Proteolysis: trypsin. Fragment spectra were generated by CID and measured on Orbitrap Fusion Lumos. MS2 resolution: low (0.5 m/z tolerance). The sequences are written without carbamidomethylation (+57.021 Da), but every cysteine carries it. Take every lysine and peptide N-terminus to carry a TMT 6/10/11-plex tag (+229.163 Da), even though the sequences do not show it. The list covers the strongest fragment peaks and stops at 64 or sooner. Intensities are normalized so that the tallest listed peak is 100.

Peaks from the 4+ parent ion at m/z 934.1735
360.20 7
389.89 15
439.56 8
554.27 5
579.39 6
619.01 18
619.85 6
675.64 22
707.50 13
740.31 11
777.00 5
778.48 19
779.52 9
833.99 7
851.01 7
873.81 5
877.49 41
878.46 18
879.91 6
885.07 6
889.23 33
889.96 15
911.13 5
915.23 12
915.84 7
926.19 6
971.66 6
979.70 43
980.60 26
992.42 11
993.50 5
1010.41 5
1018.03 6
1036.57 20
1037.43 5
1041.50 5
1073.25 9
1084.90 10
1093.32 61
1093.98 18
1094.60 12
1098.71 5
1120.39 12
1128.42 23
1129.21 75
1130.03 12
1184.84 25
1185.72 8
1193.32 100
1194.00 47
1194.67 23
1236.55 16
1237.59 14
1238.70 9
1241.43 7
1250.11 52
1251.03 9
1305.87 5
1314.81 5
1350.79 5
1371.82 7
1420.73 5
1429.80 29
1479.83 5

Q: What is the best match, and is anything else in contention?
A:
1. ADYQAVDDEIEANLEEFDISEDDIDDGFRR (almost certain, 99%)

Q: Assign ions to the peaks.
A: 878.46 -> y7, 1237.59 -> y10, 777.00 -> y13^2, 979.70 -> y16^2, 1093.32 -> y18^2, 1128.42 -> y19^2, 1193.32 -> y20^2, 1371.82 -> y23^2, 579.39 -> b3, 707.50 -> b4, 778.48 -> b5, 389.89 -> b5^2, 877.49 -> b6, 992.42 -> b7, 1236.55 -> b9, 889.23 -> b14^2, 1018.03 -> b16^2, 779.52 -> b5 13C, 1238.70 -> y10 13C

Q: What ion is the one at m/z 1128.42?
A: The ion observed at m/z 1128.42 is y19^2. It represents the last 19 residues (ANLEEFDISEDDIDDGFRR), charge 2+.

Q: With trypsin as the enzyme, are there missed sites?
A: It contains 1, located after R29.